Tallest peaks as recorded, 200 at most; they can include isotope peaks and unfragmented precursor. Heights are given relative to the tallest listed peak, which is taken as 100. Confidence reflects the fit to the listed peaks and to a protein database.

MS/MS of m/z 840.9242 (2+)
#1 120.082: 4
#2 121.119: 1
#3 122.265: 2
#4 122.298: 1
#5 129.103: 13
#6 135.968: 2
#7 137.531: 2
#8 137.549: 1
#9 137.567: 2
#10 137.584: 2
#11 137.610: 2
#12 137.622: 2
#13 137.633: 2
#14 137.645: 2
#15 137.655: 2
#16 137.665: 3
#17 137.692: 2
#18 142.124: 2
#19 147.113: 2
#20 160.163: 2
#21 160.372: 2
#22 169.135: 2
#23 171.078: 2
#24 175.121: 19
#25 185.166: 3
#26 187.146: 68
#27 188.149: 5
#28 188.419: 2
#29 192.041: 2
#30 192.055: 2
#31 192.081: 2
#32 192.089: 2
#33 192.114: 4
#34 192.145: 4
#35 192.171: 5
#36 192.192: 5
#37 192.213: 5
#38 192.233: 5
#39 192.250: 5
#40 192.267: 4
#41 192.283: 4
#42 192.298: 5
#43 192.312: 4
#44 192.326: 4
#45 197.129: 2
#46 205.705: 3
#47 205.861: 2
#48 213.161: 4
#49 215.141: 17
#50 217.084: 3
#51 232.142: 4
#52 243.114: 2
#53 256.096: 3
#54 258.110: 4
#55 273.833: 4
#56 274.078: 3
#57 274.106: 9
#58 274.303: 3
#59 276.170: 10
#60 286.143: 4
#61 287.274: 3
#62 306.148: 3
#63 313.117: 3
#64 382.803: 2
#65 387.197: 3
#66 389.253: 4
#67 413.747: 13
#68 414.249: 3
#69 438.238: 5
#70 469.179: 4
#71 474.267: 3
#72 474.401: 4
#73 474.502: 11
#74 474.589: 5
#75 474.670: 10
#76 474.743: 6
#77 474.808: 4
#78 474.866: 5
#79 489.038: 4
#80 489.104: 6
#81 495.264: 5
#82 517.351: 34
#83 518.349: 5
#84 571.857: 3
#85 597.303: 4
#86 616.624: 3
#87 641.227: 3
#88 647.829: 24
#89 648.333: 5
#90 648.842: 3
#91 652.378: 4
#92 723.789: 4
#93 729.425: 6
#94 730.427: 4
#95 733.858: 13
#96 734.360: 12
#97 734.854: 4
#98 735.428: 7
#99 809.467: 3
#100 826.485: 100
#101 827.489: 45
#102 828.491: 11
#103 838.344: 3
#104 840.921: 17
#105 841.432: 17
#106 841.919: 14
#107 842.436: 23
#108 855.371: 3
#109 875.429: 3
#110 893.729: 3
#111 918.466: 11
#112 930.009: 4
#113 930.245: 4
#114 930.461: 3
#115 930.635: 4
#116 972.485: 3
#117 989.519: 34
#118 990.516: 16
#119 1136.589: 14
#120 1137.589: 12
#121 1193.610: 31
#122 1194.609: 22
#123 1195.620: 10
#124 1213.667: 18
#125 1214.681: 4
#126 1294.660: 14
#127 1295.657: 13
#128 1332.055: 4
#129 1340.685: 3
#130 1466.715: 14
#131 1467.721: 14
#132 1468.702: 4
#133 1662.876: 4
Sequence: TLGDTGFM[+31.9898]PPDKITR
Chance of being right: 0.90
Formula: C72H117N19O25S
Mass error: +8.9 ppm
Explained intensity: 63%
Protein: Serine/threonine-protein phosphatase PGAM5, mitochondrial (PGAM5, Q96HS1)
Order not fixed by the main ion series: T1-L2, G3-D4, P9-D11
Ion assignments:
m/z 120.082: imm F
m/z 175.121: y1+
m/z 187.146: a2+
m/z 188.149: a2+ isotope
m/z 197.129: b2-H2O+
m/z 215.141: b2+
m/z 217.084: internal DT
m/z 256.096: internal GDT-H2O
m/z 274.106: internal GDT
m/z 276.170: y2+
m/z 286.143: internal LGD
m/z 306.148: internal TGF
m/z 389.253: y3+
m/z 413.747: y7++
m/z 414.249: y7++ isotope
m/z 438.238: internal PPDK
m/z 469.179: internal TGFM[+31.9898]
m/z 495.264: y8++
m/z 517.351: y4+
m/z 597.303: y10++
m/z 647.829: y11++
m/z 648.333: y11++ isotope
m/z 652.378: internal PPDKIT
m/z 733.858: y13++
m/z 734.360: y13++ isotope
m/z 809.467: y7-NH3+
m/z 826.485: y7+
m/z 827.489: y7+ isotope
m/z 828.491: y7+ 2nd isotope
m/z 840.921: prec++
m/z 855.371: b8+
m/z 972.485: y8-NH3+
m/z 989.519: y8+
m/z 990.516: y8+ isotope
m/z 1136.589: y9+
m/z 1137.589: y9+ isotope
m/z 1193.610: y10+
m/z 1194.609: y10+ isotope
m/z 1195.620: y10+ 2nd isotope
m/z 1294.660: y11+
m/z 1295.657: y11+ isotope
m/z 1466.715: y13+
m/z 1467.721: y13+ isotope

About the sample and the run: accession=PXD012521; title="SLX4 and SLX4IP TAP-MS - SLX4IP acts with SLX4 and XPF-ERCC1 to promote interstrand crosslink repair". The sample derives from Homo sapiens. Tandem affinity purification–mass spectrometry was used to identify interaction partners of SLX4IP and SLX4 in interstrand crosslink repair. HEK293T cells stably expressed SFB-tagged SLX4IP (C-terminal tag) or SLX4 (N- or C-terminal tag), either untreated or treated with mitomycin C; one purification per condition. Sample conditions: strain: HEK293T; material: cells; treatment: mitomycin C; dose: 100 ng/ml; time: 24 h; extract: tandem affinity purification (streptavidin and S-protein beads). The digestion used trypsin. Note that the data were acquired on Q Exactive with HCD fragmentation.